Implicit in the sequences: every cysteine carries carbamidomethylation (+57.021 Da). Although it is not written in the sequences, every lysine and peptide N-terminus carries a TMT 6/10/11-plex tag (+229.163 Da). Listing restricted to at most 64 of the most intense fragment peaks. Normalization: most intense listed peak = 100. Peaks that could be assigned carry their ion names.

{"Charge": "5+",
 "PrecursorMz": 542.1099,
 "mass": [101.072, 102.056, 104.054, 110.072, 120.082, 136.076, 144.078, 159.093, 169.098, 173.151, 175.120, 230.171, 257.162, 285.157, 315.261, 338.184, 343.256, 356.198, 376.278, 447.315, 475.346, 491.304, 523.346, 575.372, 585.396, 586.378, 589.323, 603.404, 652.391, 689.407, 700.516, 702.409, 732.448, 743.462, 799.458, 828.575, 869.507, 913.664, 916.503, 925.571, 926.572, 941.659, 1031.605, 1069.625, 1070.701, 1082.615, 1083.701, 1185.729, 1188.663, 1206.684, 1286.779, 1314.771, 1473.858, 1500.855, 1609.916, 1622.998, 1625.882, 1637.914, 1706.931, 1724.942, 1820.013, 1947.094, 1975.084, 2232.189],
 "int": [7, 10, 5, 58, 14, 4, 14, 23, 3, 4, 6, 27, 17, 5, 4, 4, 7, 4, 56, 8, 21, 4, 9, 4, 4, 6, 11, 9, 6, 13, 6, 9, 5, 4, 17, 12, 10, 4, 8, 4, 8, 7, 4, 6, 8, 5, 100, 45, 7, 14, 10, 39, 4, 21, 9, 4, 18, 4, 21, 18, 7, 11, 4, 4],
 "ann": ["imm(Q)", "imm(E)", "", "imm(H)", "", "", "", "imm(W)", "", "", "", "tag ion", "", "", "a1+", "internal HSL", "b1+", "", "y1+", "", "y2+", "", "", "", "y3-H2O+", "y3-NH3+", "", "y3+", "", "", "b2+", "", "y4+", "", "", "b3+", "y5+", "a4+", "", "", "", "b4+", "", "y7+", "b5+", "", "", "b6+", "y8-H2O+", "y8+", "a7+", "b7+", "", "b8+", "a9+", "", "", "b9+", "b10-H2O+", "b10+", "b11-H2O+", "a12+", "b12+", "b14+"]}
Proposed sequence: IKQLEDEWHSLHEQVK
Conf.: firm, 99%
Modifications: only the fixed ones; Elemental formula: C114[13C]12H199N28[15N]3O34; Calculated mass: 2705.5109 Da; Intensity explained: 62%; Cleavages seen: 15 of 15; Protein match: Protein translocase subunit SecA (secA, Q0K6N3)

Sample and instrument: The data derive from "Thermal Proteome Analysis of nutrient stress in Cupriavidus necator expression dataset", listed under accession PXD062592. Derived from Cupriavidus necator H16. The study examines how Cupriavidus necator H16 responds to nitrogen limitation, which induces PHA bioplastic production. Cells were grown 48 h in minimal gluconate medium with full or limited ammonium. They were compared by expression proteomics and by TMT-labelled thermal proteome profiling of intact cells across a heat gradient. Conditions of this sample: strain: H16; material: cells. Proteins were subjected to digestion with trypsin. The mass spectrometer was Q Exactive. Processing: isotope clusters collapsed and converted to charge 1; other peaks left as measured.